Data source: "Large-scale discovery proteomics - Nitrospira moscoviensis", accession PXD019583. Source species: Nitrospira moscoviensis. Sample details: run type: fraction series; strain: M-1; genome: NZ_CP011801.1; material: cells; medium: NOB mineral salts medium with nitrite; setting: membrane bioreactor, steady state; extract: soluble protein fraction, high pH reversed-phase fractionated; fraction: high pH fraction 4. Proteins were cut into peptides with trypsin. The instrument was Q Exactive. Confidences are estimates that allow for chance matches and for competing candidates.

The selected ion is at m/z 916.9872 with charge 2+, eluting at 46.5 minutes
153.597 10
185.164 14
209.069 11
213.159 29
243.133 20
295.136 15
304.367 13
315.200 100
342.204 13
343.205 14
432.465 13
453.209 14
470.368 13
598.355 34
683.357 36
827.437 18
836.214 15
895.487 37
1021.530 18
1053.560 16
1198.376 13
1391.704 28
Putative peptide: LVAPSPGGTSAPAEPSVPAK, 90%
Elemental formula: C81H133N21O27
Precursor mass error: -4.4 ppm
Share of listed intensity explained: 54%
Backbone bonds with an ion: 6 of 19
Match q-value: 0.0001
From protein: GTP pyrophosphokinase (relA, A0A0K2GGB9)
Location: 547-566
Organism: Nitrospira moscoviensis
Interpreted peaks:
185.164	a2
213.159	b2
315.200	y3
598.355	y6
683.357	y15²⁺
895.487	y9
1053.560	y11